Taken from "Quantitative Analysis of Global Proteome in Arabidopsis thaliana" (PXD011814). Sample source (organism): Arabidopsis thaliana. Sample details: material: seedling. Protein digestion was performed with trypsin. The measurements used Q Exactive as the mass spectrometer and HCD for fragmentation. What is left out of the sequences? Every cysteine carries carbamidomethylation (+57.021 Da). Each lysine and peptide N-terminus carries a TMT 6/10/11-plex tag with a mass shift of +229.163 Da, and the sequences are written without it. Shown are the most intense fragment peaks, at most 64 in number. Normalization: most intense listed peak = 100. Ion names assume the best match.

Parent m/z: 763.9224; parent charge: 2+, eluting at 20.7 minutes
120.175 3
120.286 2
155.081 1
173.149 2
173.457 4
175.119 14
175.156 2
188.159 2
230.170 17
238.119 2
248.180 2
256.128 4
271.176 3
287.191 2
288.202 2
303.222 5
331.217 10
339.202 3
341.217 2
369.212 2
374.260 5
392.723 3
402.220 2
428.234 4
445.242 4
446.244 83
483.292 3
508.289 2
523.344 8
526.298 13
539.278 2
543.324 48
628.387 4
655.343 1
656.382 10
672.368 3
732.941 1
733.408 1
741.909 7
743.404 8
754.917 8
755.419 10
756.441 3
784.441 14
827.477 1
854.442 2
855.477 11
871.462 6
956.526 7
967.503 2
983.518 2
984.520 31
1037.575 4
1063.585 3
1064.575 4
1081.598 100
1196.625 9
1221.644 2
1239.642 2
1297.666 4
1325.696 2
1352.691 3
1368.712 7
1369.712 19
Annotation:
175.119 y(1) +R
288.202 y(2) +I
543.324 y(5) +PGT
672.368 y(6) +E
743.404 y(7) +A
871.462 y(8) +Q
1081.598 y(10) +PL
1196.625 y(11) +D
331.217 b(1) +T
446.244 b(2) +D
656.382 b(4) +PL
784.441 b(5) +Q
855.477 b(6) +A
984.520 b(7) +E
1239.642 b(10) +PGT
271.176 y(2)-NH3
526.298 y(5)-NH3
655.343 y(6)-NH3
854.442 y(8)-NH3
1063.585 y(10)-H2O
1064.575 y(10)-NH3
428.234 b(2)-H2O
303.222 a(1)
628.387 a(4)
756.441 a(5)
827.477 a(6)
956.526 a(7)
754.917 precursor-H2O²⁺
155.081 PG internal
238.119 PGT-H2O internal
256.128 PGT internal
339.202 PLQ internal
369.212 PGTI internal
539.278 PLQAE internal
230.170 tag ion
755.419 precursor-H2O²⁺ 13C
Assignment: TDPLQAEPGTIR
Confidence: confident, 99%
Mods: only the fixed ones
Molecular formula: C63[13C]4H112N17[15N]O22
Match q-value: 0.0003
Neutral mass: 1525.830 Da
Residues whose order the peaks leave open: P3-L4, P8-T10